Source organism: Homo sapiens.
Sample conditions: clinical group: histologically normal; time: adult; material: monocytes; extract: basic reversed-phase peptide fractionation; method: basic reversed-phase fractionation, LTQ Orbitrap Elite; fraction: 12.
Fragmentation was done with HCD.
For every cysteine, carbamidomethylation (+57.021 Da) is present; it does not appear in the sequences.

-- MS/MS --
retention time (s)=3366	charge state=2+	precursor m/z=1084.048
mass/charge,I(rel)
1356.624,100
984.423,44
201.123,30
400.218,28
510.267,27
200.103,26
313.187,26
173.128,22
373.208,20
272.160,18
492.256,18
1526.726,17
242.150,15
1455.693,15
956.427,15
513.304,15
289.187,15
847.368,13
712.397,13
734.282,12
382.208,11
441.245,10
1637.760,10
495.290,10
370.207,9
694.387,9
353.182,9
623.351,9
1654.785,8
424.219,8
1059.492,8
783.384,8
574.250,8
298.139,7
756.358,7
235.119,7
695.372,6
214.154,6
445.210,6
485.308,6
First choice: SLAQLQAVPAEFECIHPEK
Confidence: 99%
Modified residues: only the fixed ones
Molecular formula: C96H151N25O30S
Monoisotopic mass: 2166.0779 Da
Backbone bonds with an ion: 12 of 18
From protein: Copine-1 (CPNE1, Q99829)
Precursor neutral mass: 2166.081 Da
Labelled peaks: 173.128 -> a2, 200.103 -> internal AQ, 201.123 -> b2, 214.154 -> internal QL-CO, 235.119 -> internal HP, 242.150 -> internal QL, 272.160 -> b3, 298.139 -> internal PAE, 313.187 -> internal LAQ, 370.207 -> internal QLQ, 373.208 -> y3, 382.208 -> b4-H2O, 400.218 -> b4, 441.245 -> internal AQLQ, 445.210 -> internal PAEF, 485.308 -> a5, 492.256 -> y4-H2O, 495.290 -> b5-H2O, 510.267 -> y4, 513.304 -> b5, 574.250 -> internal PAEFE, 623.351 -> y5, 694.387 -> b7-H2O, 695.372 -> b7-NH3, 712.397 -> b7, 734.282 -> internal PAEFEC, 783.384 -> y6, 1059.492 -> y8, 1356.624 -> y11, 1455.693 -> y12, 1526.726 -> y13, 1637.760 -> y14-NH3, 1654.785 -> y14